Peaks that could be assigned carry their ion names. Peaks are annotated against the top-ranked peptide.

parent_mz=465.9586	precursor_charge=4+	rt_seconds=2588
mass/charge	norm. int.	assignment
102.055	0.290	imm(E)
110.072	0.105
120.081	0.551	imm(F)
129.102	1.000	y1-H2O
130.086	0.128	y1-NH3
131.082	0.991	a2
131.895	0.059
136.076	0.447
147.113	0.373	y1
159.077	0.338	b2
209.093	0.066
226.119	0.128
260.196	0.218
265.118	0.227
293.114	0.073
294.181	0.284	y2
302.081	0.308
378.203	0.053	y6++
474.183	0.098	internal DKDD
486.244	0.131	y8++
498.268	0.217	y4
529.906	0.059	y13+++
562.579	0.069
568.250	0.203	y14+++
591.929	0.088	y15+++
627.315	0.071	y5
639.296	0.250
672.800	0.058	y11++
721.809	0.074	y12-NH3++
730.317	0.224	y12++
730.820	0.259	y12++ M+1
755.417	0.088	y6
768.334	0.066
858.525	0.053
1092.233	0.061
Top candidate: SADKDDEESEKEGFFK, probability 99%
PTMs: none
Elemental formula: C79H117N19O33
Theoretical neutral mass: 1859.8061 Da
Mass error: -0.4 ppm
Explained intensity: 72%
Bond coverage: 11 of 15
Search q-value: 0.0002

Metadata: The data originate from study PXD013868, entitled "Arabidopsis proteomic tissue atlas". Species of origin: Arabidopsis thaliana. The sample: strain: Columbia-0; genotype: wild type. enzyme=trypsin. For these measurements the instrument was Q Exactive HF and fragmentation was done by HCD.